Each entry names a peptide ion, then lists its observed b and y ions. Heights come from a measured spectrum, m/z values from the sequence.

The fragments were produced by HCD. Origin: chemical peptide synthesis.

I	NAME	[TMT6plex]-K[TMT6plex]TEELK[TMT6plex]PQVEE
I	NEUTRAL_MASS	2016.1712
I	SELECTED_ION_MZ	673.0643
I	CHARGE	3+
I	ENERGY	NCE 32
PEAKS
148.060 (5) y1
277.103 (3) y2
294.218 (7) b1^2
344.742 (5) b2^2
376.171 (3) y3
409.263 (18) b3^2
473.784 (24) b4^2
504.230 (2) y4
530.326 (10) b5^2
587.428 (4) b1
601.283 (37) y5
688.476 (1) b2
708.955 (100) b6^2
757.482 (1) b7^2
817.518 (2) b3
821.511 (15) b8^2
871.045 (6) b9^2
935.566 (3) b10^2
946.561 (4) b4
958.541 (7) y6
1059.645 (5) b5
1071.625 (4) y7
1200.667 (3) y8
1329.710 (1) y9
1430.758 (2) y10

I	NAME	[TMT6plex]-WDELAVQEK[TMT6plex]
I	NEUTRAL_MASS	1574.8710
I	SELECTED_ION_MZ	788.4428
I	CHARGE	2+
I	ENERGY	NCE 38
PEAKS
376.276 (100) y1
416.250 (43) b1
505.318 (44) y2
531.276 (98) b2
633.377 (55) y3
660.319 (71) b3
732.445 (33) y4
773.403 (53) b4
803.482 (36) y5
844.440 (66) b5
916.567 (17) y6
943.509 (33) b6
1045.609 (17) y7
1071.567 (13) b7
1160.636 (16) y8
1200.610 (9) b8

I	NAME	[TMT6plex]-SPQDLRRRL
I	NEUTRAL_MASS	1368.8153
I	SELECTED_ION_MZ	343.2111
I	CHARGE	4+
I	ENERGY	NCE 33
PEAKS
200.807 (17) y4^3
222.656 (2) y3^2
238.501 (100) y5^3
276.844 (1) y6^3
288.203 (3) y2
300.706 (6) y4^2
317.202 (58) b1
351.881 (7) y8^3
357.248 (5) y5^2
414.762 (4) y6^2
478.791 (2) y7^2
527.317 (4) y8^2
542.314 (3) b3
657.341 (15) b4

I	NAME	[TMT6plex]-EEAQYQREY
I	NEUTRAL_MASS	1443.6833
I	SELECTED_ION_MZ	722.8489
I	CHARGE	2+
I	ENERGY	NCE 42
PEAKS
182.081 (8) y1
359.213 (26) b1
467.225 (9) y3
488.255 (54) b2
559.292 (61) b3
567.791 (10) b7^2
595.283 (10) y4
632.312 (5) b8^2
687.351 (100) b4
758.347 (9) y5
850.414 (25) b5
886.405 (5) y6
957.442 (25) y7
978.473 (14) b6
1086.485 (21) y8